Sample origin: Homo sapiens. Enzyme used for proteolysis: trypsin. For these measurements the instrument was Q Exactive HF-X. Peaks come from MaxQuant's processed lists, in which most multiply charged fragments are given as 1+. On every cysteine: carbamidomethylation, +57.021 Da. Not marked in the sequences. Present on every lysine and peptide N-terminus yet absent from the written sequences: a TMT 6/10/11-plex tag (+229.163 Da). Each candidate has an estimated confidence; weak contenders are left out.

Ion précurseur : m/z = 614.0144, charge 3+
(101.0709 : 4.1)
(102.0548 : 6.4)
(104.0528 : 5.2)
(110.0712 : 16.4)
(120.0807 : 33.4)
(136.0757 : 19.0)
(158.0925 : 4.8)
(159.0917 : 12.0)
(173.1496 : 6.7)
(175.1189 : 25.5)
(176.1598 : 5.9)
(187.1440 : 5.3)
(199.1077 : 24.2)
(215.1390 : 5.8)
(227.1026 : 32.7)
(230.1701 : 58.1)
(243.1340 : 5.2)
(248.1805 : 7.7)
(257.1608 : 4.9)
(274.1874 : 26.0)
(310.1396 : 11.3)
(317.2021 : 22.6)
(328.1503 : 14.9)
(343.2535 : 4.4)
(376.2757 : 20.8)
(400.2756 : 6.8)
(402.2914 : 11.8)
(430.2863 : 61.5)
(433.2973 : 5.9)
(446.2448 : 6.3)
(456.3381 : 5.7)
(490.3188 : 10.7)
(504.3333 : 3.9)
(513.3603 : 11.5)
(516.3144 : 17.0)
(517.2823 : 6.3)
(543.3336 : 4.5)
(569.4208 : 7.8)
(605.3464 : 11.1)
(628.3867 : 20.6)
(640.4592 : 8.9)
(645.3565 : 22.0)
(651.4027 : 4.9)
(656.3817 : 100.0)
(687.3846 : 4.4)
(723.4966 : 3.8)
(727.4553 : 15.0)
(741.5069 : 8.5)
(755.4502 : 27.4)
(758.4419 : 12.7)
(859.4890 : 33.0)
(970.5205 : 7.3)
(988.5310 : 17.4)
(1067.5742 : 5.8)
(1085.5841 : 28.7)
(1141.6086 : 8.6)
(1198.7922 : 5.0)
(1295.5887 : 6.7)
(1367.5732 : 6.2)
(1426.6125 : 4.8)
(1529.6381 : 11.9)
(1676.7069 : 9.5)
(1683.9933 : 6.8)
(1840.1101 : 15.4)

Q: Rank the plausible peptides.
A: SLPEVPETIELEVR
Conf.: confident

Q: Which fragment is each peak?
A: E immonium (102.0548); y1-NH3+ (158.0925); y1+ (175.1189); internal TI-CO (187.1440); internal PE-CO (199.1077); internal TI (215.1390); internal PE (227.1026); intact tag (230.1701); internal IE (243.1340); y2-NH3+ (257.1608); y2+ (274.1874); internal PET-H2O (310.1396); b1+ (317.2021); internal PET (328.1503); a2+ (402.2914); b2+ (430.2863); y4+ (516.3144); a4+ (628.3867); y5+ (645.3565); b4+ (656.3817); a5+ (727.4553); b5+ (755.4502); y6+ (758.4419); y7+ (859.4890); y8-H2O+ (970.5205); y8+ (988.5310); y9-H2O+ (1067.5742); y9+ (1085.5841)

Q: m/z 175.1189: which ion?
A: The ion y1+ gives the peak at m/z 175.1189; it corresponds to the last residue (R), charge 1+.